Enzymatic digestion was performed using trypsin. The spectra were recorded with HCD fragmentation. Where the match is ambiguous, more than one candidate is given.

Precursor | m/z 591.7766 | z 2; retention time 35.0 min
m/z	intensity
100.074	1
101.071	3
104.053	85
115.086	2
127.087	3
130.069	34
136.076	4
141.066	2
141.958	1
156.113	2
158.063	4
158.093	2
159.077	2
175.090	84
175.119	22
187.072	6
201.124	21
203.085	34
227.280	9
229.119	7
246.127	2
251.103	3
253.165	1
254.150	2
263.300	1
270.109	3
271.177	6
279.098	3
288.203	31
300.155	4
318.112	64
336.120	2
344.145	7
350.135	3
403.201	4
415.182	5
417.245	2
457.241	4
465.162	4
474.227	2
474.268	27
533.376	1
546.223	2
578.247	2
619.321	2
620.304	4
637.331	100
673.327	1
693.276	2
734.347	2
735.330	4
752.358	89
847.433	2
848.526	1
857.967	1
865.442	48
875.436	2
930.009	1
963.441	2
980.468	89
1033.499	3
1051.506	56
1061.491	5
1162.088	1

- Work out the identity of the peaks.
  {"104.053": "imm M", "136.076": "imm Y", "158.093": "y1-NH3", "159.077": "internal AD-CO", "175.090": "a2", "175.119": "y1", "187.072": "internal AD", "201.124": "internal DL-CO", "203.085": "b2", "229.119": "internal DL", "251.103": "internal DY-CO", "271.177": "y2-NH3", "279.098": "internal DY", "288.203": "y2", "300.155": "internal ADL", "318.112": "b3", "336.120": "internal DYG", "344.145": "internal DLD", "350.135": "internal YGE", "415.182": "internal ADLD", "417.245": "y3", "457.241": "y4-NH3", "465.162": "internal DYGE", "474.268": "y4", "546.223": "b5", "619.321": "y5-H2O", "620.304": "y5-NH3", "637.331": "y5", "734.347": "y6-H2O", "735.330": "y6-NH3", "752.358": "y6", "847.433": "y7-H2O", "865.442": "y7", "963.441": "y8-NH3", "980.468": "y8", "1033.499": "y9-H2O", "1051.506": "y9"}

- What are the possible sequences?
  MADLDYGELR
Posterior probability: 0.99

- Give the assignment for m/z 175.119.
  What appears at m/z 175.119 is y1, namely the last residue (R), charge 1+.

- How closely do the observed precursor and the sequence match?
  m/z calculated: 591.7766. Resulting error: 0.0 ppm.